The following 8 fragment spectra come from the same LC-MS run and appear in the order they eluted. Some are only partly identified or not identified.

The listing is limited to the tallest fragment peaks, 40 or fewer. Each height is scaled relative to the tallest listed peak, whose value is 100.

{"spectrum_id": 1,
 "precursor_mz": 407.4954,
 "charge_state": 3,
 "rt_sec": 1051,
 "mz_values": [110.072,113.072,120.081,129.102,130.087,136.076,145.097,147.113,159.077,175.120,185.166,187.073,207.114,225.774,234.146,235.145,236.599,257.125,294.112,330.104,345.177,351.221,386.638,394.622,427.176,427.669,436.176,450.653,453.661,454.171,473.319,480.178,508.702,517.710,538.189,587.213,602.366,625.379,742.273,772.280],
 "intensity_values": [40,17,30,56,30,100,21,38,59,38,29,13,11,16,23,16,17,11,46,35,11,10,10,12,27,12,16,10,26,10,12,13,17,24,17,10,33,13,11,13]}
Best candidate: DAYVGDEAQSK and a calcium ion in place of two protons (+37.947 Da), position not fixed by the fragments (probable, 90%)
Marked peaks: y1 = 147.113, y2 = 234.146, y7 = 772.280, y7^2 = 386.638, y8^2 = 436.176, y9^2 = 517.710, b2 = 187.073, y1-H2O = 129.102, y1-NH3 = 130.087, y3-NH3 = 345.177, y8-H2O^2 = 427.176, y8-NH3^2 = 427.669, y9-H2O^2 = 508.702, a2 = 159.077, imm Y = 136.076

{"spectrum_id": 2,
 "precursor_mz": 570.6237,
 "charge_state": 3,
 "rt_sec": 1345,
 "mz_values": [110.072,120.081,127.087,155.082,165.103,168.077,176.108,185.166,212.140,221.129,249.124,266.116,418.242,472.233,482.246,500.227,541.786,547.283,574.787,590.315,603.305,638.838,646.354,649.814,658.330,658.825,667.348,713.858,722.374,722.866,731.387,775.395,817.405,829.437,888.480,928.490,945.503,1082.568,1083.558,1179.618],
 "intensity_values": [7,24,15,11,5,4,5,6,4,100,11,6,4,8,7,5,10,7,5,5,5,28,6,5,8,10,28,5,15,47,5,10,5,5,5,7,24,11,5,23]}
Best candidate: TFQGPPHGIQ(deam)VERDK (secure, 99%)
Marked peaks: y3 = 418.242, y4 = 547.283, y5 = 646.354, y6 = 775.395, y7 = 888.480, y8 = 945.503, y9 = 1082.568, y9^2 = 541.786, y10 = 1179.618, y10^2 = 590.315, y11^2 = 638.838, y12^2 = 667.348, b2 = 249.124, y13-H2O^2 = 722.374, y13-NH3^2 = 722.866, a2 = 221.129, internal GP-CO = 127.087, internal GP = 155.082, imm H = 110.072, imm F = 120.081

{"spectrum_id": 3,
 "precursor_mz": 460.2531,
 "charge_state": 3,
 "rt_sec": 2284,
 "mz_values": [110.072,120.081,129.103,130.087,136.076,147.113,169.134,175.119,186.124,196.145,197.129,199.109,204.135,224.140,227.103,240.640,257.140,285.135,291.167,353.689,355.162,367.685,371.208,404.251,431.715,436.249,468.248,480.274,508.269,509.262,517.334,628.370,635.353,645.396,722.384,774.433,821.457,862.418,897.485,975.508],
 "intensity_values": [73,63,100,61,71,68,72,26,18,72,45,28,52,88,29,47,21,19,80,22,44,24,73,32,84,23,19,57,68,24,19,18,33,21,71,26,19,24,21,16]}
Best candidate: no reliable match

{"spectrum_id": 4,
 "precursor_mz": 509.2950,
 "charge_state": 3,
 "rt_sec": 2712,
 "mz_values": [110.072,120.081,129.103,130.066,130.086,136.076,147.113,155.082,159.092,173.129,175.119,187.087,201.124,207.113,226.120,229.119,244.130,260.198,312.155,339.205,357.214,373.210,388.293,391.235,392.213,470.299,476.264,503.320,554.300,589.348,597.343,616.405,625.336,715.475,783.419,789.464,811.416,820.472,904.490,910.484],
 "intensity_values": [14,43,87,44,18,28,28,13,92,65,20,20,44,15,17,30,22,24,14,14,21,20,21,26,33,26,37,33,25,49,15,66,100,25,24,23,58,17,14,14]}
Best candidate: SFK(me2)YAWVLDKLK (uncertain, 45%) / SFK(me2)YAWVLDKIK (uncertain, 45%)
The I/L forms fit the peaks equally well.
Marked peaks under the best match: y1 = 147.113, y2 = 260.198, y3 = 388.293, y4 = 503.320, y5 = 616.405, y6 = 715.475, b3 = 391.235, b4 = 554.300, b5 = 625.336, b6 = 811.416, b7 = 910.484, y1-H2O = 129.103, y1-NH3 = 130.086, a2 = 207.113, a5 = 597.343, a6 = 783.419, internal LD-CO = 201.124, internal LD = 229.119, internal DK = 244.130, internal LDK = 357.214, internal LDKL = 470.299, imm F = 120.081, imm Y = 136.076, imm W = 159.092

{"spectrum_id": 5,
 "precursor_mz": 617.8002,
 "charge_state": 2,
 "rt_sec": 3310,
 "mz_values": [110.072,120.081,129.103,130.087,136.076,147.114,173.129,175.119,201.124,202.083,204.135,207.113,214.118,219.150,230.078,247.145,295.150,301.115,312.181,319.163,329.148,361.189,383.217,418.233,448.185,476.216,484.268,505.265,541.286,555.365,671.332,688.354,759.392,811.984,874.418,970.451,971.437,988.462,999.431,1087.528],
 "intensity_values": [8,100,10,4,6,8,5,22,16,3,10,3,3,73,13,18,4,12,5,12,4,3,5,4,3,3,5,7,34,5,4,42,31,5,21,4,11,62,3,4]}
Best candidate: FVNDAFGTAHR (secure, 99%)
Marked peaks: y1 = 175.119, y2 = 312.181, y3 = 383.217, y4 = 484.268, y5 = 541.286, y6 = 688.354, y7 = 759.392, y8 = 874.418, y9 = 988.462, y10 = 1087.528, b2 = 247.145, b3 = 361.189, b4 = 476.216, y2-NH3 = 295.150, y6-NH3 = 671.332, y9-H2O = 970.451, y9-NH3 = 971.437, a2 = 219.150, internal ND-CO = 202.083, internal VN = 214.118, internal ND = 230.078, internal NDA = 301.115, internal VND = 329.148, internal NDAF = 448.185, imm H = 110.072, imm F = 120.081

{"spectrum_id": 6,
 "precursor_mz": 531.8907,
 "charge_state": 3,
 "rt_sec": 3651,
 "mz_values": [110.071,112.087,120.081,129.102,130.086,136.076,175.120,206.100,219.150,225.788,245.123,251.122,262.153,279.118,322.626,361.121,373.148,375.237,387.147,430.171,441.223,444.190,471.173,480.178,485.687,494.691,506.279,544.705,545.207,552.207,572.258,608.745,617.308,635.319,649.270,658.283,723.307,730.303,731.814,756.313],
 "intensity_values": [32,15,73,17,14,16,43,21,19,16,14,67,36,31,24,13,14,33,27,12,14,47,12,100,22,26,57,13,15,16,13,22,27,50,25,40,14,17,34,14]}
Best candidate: MFVLDEADEMLSR + a calcium ion in place of two protons (+37.947 Da) (site open) (probable, 90%)
Marked peaks: y1 = 175.120, y2 = 262.153, y3 = 375.237, y4 = 506.279, y5 = 635.319, y7^2 = 430.171, y8^2 = 494.691, y9^2 = 552.207, y10^2 = 608.745, y11^2 = 658.283, y12^2 = 731.814, b2 = 279.118, y2-NH3 = 245.123, y5-H2O = 617.308, y8-H2O^2 = 485.687, y11-H2O^2 = 649.270, y12-NH3^2 = 723.307, a2 = 251.122, imm R-NH3 = 112.087, imm F = 120.081

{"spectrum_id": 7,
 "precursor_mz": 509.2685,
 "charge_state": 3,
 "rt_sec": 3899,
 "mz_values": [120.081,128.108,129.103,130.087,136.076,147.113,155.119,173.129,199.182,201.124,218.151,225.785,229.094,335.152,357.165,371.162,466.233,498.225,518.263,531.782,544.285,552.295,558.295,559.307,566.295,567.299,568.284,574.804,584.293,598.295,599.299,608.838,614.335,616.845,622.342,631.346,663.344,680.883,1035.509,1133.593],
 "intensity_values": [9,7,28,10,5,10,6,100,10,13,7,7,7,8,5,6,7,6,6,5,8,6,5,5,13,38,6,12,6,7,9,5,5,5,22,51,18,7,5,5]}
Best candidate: TVLIM(ox)ELINNIAK and a calcium ion in place of two protons (+37.947 Da), position not fixed by the fragments (outside chance, 35%)
Marked peaks: y1 = 147.113, y2 = 218.151, y11^2 = 663.344, b2 = 201.124, y1-H2O = 129.103, y1-NH3 = 130.087, y9-CH4SO = 1035.509, y10-NH3^2 = 598.295, y11-CH4SO^2 = 631.346, a2 = 173.129

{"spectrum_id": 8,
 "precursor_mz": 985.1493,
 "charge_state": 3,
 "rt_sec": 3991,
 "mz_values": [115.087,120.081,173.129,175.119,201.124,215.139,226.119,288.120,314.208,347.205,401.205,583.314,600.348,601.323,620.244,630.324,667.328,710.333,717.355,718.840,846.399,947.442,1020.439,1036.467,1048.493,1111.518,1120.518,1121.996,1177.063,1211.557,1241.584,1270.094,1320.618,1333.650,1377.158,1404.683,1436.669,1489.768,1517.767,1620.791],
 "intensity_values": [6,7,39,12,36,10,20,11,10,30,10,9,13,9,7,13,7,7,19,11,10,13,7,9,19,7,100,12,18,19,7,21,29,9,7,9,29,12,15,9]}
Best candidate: SIITGELPAGWADALPQYTTESPADATR + a sodium ion in place of a proton (+21.982 Da) (site open) (probable, 90%)
Marked peaks: y1 = 175.119, y3 = 347.205, y6 = 630.324, y7 = 717.355, y8 = 846.399, y9 = 947.442, y10 = 1048.493, y11 = 1211.557, y13 = 1436.669, y13^2 = 718.840, y15 = 1620.791, y19^2 = 1036.467, y21^2 = 1120.518, y22^2 = 1177.063, y23^2 = 1241.584, y24^2 = 1270.094, y25^2 = 1320.618, y26^2 = 1377.158, b2 = 201.124, b3 = 314.208, b6 = 601.323, b13 = 1333.650, b14 = 1404.683, b15 = 1517.767, y21-H2O^2 = 1111.518, b6-H2O = 583.314, a2 = 173.129, a15 = 1489.768, internal IT = 215.139, internal PQ = 226.119, internal TGE = 288.120, internal ITGE = 401.205, internal PAGWAD(na) = 620.244

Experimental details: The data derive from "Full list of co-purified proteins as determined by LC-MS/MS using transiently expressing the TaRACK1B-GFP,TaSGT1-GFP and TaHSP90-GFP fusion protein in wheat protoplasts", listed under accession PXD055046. Sample from Triticum aestivum. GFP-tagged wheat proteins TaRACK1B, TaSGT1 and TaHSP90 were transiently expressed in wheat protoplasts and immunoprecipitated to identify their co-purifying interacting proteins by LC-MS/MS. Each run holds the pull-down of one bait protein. Recorded for this sample: material: protoplasts; genotype: transient expression of TaSGT1-GFP; treatment: bait TaSGT1-GFP; time: 16 h after transfection; extract: immunoprecipitation eluate. Proteins were cut into peptides with trypsin. The peptide ions were fragmented by HCD.